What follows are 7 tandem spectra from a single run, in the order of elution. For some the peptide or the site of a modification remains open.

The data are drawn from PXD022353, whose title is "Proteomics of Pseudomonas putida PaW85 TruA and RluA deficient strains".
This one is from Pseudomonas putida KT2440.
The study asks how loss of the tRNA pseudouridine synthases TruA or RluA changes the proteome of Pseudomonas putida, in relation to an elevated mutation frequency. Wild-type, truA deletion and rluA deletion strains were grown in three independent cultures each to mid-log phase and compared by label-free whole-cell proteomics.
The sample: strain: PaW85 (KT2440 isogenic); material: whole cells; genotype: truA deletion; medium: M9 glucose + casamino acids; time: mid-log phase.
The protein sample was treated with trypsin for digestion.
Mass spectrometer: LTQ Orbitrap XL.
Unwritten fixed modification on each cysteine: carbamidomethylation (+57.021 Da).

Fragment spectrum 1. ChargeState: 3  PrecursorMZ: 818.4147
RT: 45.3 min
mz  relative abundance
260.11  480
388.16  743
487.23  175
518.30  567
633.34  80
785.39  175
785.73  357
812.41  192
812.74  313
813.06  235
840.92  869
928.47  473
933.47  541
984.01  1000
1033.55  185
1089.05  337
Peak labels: y4+ 518.30; y5+ +N[Deamidated] 633.34; y8+ +SHA 928.47; y15++ 812.41; y16++ +G 840.92; y18++ +GK 933.47; y19++ +T 984.01; y20++ +V 1033.55; y22+++ +CQ 785.39; b2+ +VC 260.11; b3+ +Q 388.16; b4+ +V 487.23; y21-NH3++ 1089.05; precursor-NH3+++ 812.74
Call: VCQVTGKGPVTGNNISHAN[Deamidated]NKTR
Probability correct: 85%
Mods: deamidation on N19 | Theoretical neutral mass: 2452.2241 Da | Backbone bonds with an ion: 10 of 22 | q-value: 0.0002 | Neutral mass: 2452.222 Da

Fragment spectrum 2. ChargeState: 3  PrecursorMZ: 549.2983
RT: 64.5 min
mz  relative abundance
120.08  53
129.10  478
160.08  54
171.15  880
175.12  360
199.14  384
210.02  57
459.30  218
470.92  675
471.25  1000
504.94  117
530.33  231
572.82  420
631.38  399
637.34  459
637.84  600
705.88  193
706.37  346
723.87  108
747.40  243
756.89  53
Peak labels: y4+ 459.30; y5+ +A 530.33; y6+ +T 631.38; y14++ 723.87; b2+ +VV 199.14; y1-H2O+ 129.10; a2+ 171.15
Call: VVVKAEDGSETALQAK via the M+1 peak
Probability correct: 90%
Mods: none | Theoretical neutral mass: 1643.8730 Da | Backbone bonds with an ion: 4 of 15 | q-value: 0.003 | Neutral mass: 1644.873 Da (M+1 peak)

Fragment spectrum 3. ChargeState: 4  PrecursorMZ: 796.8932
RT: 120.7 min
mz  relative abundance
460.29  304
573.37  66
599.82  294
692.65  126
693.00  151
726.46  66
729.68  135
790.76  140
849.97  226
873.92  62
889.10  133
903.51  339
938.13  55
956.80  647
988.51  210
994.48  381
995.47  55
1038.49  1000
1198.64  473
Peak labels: y4+ 460.29; y5+ +I 573.37; y9+ 988.51; y11+ +PL 1198.64; y11++ 599.82; y27+++ 956.80; y28+++ +I 994.48
Call: TTIGFGSPNKQGKEDCHGAPLGNDEIALTR via the M+1 peak
Probability correct: 60%
Neutral mass: 3183.544 Da (M+1 peak)

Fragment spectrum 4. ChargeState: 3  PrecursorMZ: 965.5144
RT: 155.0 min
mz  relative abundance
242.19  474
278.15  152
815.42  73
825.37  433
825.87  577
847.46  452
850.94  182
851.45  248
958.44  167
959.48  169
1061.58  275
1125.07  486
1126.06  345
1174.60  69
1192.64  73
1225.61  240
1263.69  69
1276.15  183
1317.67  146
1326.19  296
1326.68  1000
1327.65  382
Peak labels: y2+ +MK 278.15; y8+ 847.46; y10+ +TL 1061.58; y11+ +M 1192.64; y12+ +A 1263.69; y20++ 1125.07; y21++ +V 1174.60; y24++ +TTT 1326.19; b2+ +LK 242.19; b14++ 815.42; b15++ +A 850.94; y24-NH3++ 1317.67; b15++ iso1 851.45
Call: LKTTTVYVTHDQIEAMTLGDKVAVMK via the M+2 peak
Probability correct: 90%
Mods: none | Theoretical neutral mass: 2891.5137 Da | Backbone bonds with an ion: 8 of 25 | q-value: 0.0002 | Neutral mass: 2893.521 Da (M+2 peak)

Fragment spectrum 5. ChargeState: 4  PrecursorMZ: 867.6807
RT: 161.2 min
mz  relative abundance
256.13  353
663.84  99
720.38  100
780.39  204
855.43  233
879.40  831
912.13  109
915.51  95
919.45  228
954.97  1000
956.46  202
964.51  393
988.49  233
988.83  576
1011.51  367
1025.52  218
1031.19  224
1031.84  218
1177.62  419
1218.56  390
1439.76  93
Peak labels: y8+ 879.40; y11+ +PNQ 1218.56; b8+ 915.51; b12++ 663.84; b13+ +L 1439.76; b13++ 720.38; b17++ 919.45; b18++ +A 954.97; b19++ +I 1011.51
Call: VLVTDHHLPGEQLPDADAIINPNQPGCSFPSK via the M+1 peak
Probability correct: 80%
Close rivals: VLVTDHHLPGEQLPDADAIIN[Deamidated]PNQPGCSFPSK, 5%
A deamidated peptide is hard to tell from a heavier isotope of the unmodified one.
Neutral mass: 3466.694 Da (M+1 peak)

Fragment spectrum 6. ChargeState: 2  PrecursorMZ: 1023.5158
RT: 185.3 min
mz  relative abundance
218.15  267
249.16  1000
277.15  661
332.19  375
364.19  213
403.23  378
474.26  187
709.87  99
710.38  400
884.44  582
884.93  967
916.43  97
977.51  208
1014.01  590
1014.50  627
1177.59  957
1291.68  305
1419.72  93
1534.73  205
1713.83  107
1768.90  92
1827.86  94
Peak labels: y2+ +AK 218.15; y3+ +N 332.19; y4+ +A 403.23; y5+ +A 474.26; y9+ 977.51; y11+ +AE 1177.59; y13++ +QI 709.87; y16++ +SFD 884.44; b2+ +YL 277.15; b3+ +S 364.19; a2+ 249.16; precursor-NH3++ 1014.01; y13++ iso1 710.38; y16++ iso1 884.93
Call: YLSFDQIAEFREAAANAK via the M+2 peak
Probability correct: 95%
Mods: none | Theoretical neutral mass: 2043.0062 Da | Backbone bonds with an ion: 9 of 17 | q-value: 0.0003 | Neutral mass: 2045.017 Da (M+2 peak)

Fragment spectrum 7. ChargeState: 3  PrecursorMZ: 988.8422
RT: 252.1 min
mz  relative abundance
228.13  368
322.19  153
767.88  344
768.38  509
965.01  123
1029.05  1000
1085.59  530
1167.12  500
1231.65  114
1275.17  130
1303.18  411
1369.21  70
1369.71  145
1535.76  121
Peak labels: y17++ 965.01; y19++ +GA 1029.05; y20++ +L 1085.59; y21++ +Y 1167.12; y24++ +GSQ 1303.18; b2+ +LN 228.13
Call: LNMGSQYLGAFTVGDQLLWGAAEPLRR via the M+1 peak
Probability correct: 50%
Neutral mass: 2963.505 Da (M+1 peak)